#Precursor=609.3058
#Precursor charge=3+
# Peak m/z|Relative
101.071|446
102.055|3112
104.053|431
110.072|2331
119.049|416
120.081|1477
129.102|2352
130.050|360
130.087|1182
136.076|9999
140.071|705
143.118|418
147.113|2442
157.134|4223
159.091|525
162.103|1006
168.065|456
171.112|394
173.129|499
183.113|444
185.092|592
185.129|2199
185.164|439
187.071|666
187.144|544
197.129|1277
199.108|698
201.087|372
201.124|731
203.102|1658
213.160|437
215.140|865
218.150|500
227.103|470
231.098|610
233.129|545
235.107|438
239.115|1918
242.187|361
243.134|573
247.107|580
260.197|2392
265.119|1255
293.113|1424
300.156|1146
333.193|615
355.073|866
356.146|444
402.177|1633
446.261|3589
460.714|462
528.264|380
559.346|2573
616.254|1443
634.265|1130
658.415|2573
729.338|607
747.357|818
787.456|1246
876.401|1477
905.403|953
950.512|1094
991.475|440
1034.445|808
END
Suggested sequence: THYMTLEYEVLGEIK
P(correct): 99%
Alternative assignments: none close
Mods: none
Molecular formula: C83H128N18O26S
Precursor mass error: -0.7 ppm
Explained intensity: 68%
Cleavages seen: 11 of 14
Organism: Bacillus subtilis
Measured neutral mass: 1824.896 Da
Order taken from the database: T1-H2, M4-T5, G12-E13
Peaks accounted for:
102.055 → imm E
104.053 → imm M
110.072 → imm H
129.102 → y1-H2O
130.087 → y1-NH3
136.076 → imm Y
143.118 → LG-CO internal
147.113 → y1
171.112 → LG internal
185.164 → VL-CO internal
187.071 → GE internal
187.144 → TL-CO internal
197.129 → TL-H2O internal
213.160 → VL internal
215.140 → TL internal
239.115 → b2
242.187 → y2-H2O
243.134 → LE internal
260.197 → y2
265.119 → EY-CO internal
293.113 → EY internal
300.156 → LGE internal
402.177 → b3
446.261 → y4
559.346 → y5
616.254 → b5-H2O
634.265 → b5
658.415 → y6
729.338 → b6-H2O
747.357 → b6
787.456 → y7
876.401 → b7
950.512 → y8

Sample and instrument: Taxonomy: Bacillus subtilis subsp. subtilis str. 168. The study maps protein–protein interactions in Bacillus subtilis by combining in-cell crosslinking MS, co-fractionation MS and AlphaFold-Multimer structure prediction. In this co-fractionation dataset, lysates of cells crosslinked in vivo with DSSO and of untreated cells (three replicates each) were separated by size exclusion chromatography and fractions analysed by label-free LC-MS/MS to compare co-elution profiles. Sample conditions: strain: 168. Proteins were digested with trypsin. Instrument | Q Exactive.